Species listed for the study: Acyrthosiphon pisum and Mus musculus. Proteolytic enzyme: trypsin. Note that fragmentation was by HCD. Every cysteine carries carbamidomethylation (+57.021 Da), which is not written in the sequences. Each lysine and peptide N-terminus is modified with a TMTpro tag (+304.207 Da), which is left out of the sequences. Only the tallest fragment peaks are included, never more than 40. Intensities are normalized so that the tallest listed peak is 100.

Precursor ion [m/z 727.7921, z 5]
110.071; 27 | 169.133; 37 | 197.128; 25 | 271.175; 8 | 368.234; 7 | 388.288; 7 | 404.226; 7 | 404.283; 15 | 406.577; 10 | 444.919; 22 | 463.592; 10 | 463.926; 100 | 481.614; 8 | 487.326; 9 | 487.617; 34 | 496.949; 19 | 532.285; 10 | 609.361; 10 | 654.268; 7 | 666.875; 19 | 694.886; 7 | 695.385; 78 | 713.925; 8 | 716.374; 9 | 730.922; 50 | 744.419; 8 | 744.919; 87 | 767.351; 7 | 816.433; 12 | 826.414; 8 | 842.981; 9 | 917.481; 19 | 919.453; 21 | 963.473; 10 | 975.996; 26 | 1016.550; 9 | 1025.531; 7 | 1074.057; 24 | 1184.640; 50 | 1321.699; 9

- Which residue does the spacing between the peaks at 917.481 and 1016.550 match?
  A residue mass of 99.068, that of valine (V), matches the observed gap of 99.069.

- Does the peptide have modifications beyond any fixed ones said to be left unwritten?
  None.

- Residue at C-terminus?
  It is arginine (R).

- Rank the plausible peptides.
  VHKEDDGVPVICQVEHPAVTGNLQTQR
Assignment confidence: 0.99

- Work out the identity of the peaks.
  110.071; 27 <H immonium> | 169.133; 37 <VP-28 internal> | 197.128; 25 <VP internal> | 271.175; 8 <b2(2+)> | 368.234; 7 <b4(3+)> | 388.288; 7 <?> | 404.226; 7 <y3> | 404.283; 15 <b1> | 406.577; 10 <b5(3+)> | 444.919; 22 <b6(3+)> | 463.592; 10 <?> | 463.926; 100 <b7(3+)> | 481.614; 8 <?> | 487.326; 9 <b3(2+)> | 487.617; 34 <?> | 496.949; 19 <b8(3+)> | 532.285; 10 <y4> | 609.361; 10 <b5(2+)> | 654.268; 7 <?> | 666.875; 19 <b6(2+)> | 694.886; 7 <?> | 695.385; 78 <b7(2+)> | 713.925; 8 <?> | 716.374; 9 <y19(3+)> | 730.922; 50 <?> | 744.419; 8 <?> | 744.919; 87 <b8(2+)> | 767.351; 7 <?> | 816.433; 12 <y7> | 826.414; 8 <?> | 842.981; 9 <b10(2+)> | 917.481; 19 <y8> | 919.453; 21 <y16(2+)> | 963.473; 10 <?> | 975.996; 26 <y17(2+)> | 1016.550; 9 <y9> | 1025.531; 7 <y18(2+)> | 1074.057; 24 <y19(2+)> | 1184.640; 50 <y11> | 1321.699; 9 <y12>

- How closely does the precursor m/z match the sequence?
  The computed m/z is 727.7909; the error is therefore +1.6 ppm.

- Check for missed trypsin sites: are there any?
  n = 1; after K3.

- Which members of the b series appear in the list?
  b1, b2, b3, b4, b5, b6, b7, b8 and b10.